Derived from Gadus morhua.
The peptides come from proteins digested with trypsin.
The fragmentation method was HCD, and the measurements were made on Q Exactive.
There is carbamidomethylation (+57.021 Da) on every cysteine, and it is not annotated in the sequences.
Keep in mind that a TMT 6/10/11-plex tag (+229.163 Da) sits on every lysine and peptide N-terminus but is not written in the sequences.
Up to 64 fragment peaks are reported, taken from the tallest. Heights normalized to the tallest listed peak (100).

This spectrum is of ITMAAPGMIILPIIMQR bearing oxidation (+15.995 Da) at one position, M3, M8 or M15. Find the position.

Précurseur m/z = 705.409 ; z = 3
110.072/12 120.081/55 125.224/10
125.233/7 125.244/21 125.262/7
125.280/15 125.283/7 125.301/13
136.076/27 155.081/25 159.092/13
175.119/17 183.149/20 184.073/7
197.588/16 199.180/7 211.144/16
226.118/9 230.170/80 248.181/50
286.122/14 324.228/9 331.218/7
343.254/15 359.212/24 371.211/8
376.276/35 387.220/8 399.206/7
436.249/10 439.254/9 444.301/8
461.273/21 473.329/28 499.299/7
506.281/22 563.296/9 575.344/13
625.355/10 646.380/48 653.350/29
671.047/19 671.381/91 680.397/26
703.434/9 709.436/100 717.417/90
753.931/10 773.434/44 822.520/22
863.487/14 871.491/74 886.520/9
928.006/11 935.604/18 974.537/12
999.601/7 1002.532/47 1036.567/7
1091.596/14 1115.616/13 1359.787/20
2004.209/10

The assignment to M15 agrees with y6 at 773.434, b8 at 1002.532 and b9 at 1115.616, while the assignment to M8 does not. Judged by b4 at 646.380, b5 at 717.417 and b7 at 871.491, the fit is to M15 and not to M3. The peptide is ITMAAPGMIILPIIM[+15.9949]QR, with the modification on M15.

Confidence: high, 99%
What each peak is: 175.119 (y1) | 563.296 (y4) | 773.434 (y6) | 387.220 (y6 2+) | 886.520 (y7) | 999.601 (y8) | 343.254 (b1) | 444.301 (b2) | 575.344 (b3) | 646.380 (b4) | 717.417 (b5) | 871.491 (b7) | 1002.532 (b8) | 1115.616 (b9) | 499.299 (y4-CH4SO) | 709.436 (y6-CH4SO) | 822.520 (y7-CH4SO) | 935.604 (y8-CH4SO) | 974.537 (a8) | 226.118 (internal-APG) | 286.122 (internal-PGM) | 324.228 (internal-ILP) | 399.206 (internal-PGMI) | 230.170 (intact tag)